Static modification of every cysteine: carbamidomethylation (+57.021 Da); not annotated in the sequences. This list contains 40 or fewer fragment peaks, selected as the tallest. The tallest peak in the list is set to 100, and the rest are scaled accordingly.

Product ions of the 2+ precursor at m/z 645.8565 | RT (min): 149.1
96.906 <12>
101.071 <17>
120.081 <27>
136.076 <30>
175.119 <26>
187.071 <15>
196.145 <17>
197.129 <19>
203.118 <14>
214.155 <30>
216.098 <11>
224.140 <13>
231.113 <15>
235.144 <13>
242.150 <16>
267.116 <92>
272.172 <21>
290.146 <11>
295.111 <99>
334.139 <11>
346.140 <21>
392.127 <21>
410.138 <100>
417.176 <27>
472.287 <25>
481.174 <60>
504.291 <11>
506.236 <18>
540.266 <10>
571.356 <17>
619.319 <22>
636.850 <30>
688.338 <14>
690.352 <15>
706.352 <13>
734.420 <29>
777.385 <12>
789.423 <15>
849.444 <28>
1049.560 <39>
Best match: QLSLDYVSIPR, probability 0.99
Molecular formula: C58H95N15O18; Monoisotopic mass: 1289.6980 Da; Mass error: +0.4 ppm; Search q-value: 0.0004; Order not shown by the fragments: Q1-L2, S3-L4, S8-I9
Peak annotations: 175.119 [y1] | 272.172 [y2] | 472.287 [y4] | 571.356 [y5] | 734.420 [y6] | 849.444 [y7] | 1049.560 [y9] | 242.150 [b2] | 224.140 [b2-H2O] | 540.266 [b5-NH3] | 101.071 [a1] | 214.155 [a2] | 636.850 [parent-H2O++] | 136.076 [immonium Y]

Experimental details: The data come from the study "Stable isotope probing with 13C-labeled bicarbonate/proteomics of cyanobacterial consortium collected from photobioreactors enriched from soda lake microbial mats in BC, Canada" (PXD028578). Taxon: Phormidium sp. OSCR. For digestion, trypsin was used. The measurements used Q Exactive as the mass spectrometer and HCD for fragmentation.